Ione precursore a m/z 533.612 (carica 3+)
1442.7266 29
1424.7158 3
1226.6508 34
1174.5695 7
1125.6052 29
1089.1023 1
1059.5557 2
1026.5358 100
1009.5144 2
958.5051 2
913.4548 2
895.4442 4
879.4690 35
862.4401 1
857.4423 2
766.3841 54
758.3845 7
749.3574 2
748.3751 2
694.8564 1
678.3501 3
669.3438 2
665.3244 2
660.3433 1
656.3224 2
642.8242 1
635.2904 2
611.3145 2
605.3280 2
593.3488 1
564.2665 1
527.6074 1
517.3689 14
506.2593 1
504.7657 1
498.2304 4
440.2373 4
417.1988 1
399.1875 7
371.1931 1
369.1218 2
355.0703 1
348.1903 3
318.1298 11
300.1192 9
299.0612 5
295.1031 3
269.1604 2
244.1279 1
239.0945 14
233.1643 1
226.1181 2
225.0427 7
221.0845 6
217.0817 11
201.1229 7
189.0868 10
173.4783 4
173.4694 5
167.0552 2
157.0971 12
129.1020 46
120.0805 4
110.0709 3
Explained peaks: 110.0709 is immonium H, 120.0805 is immonium F, 129.1020 is a2, 157.0971 is b2, 189.0868 is internal-SE-CO, 201.1229 is internal-TV, 217.0817 is internal-SE, 226.1181 is b3-H2O, 244.1279 is b3, 269.1604 is y2, 300.1192 is internal-SET-H2O, 318.1298 is internal-SET, 348.1903 is internal-TVF, 417.1988 is internal-VSET, 440.2373 is y7 2+, 498.2304 is internal-PRED, 504.7657 is y8-H2O 2+, 527.6074 is p-H2O 3+, 635.2904 is internal-PREDH, 678.3501 is y11 2+, 748.3751 is y6-H2O, 749.3574 is y6-NH3, 766.3841 is y6, 862.4401 is y7-NH3, 879.4690 is y7, 1009.5144 is y8-NH3, 1026.5358 is y8, 1125.6052 is y9, 1226.6508 is y10, 1424.7158 is y12-H2O, 1442.7266 is y12
Putative peptide: GVSETVFLPREDHL
Match confidence: 99%
Competing matches: none in contention
Elemental formula: C71H111N19O23; Intensity explained: 79%; Cleavages seen: 8 of 13; From protein: HLA class II histocompatibility antigen, DR alpha chain (HLA-DRA, P01903); Residues: 156-169; Observed mass: 1597.814 Da

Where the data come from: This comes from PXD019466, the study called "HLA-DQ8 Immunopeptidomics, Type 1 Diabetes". The sample was obtained from Homo sapiens. Cells lysed, HLA-DQ purified with anti-DQ antibody (SPV-L3), peptides eluted with acetic acid, RP-HPLC fractionated, concatenated fractions analysed by nanoLC on Orbitrap Fusion, data-dependent acquisition. Sample conditions: material: B lymphoblastoid cells (EBV-transformed), HLA-DQ8 immunopurified peptides; extract: anti-HLA-DQ immunoaffinity, acid elution. No protease was used to prepare these peptides. Which instrument? Orbitrap Fusion.